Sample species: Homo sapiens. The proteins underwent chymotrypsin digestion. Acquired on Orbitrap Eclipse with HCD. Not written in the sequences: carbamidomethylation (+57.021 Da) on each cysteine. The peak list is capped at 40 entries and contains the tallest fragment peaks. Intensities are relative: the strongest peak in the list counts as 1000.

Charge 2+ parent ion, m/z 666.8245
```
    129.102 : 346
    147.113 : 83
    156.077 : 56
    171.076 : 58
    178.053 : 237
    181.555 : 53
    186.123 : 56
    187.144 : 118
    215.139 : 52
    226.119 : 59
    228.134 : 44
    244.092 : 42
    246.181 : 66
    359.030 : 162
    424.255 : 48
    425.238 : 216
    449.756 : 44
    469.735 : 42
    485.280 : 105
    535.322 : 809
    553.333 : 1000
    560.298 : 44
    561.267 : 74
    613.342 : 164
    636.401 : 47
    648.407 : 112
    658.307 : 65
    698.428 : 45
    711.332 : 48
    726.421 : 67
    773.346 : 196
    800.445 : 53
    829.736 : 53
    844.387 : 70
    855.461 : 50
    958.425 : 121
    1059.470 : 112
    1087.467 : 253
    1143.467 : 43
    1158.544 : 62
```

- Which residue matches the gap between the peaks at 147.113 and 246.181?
  Difference 99.068, in line with valine (V) (residue mass 99.068).

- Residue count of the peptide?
  The peptide has 11 residues.

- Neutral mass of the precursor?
  That works out to 1331.634 Da: (m/z − 1.00728) × 2.

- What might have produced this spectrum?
  RLCMPDANEVK, probability 0.99

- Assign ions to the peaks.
  129.102 [y1-18], 147.113 [y1], 246.181 [y2], 560.298 [y5], 561.267 [b4], 658.307 [b5], 773.346 [b6], 844.387 [b7], 958.425 [b8], 1059.470 [a9], 1087.467 [b9], 1158.544 [y10-18]

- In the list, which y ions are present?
  y1, y2 and y5.

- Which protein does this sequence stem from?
  Inositol polyphosphate 5-phosphatase OCRL (OCRL, Q01968), residues 426 to 436.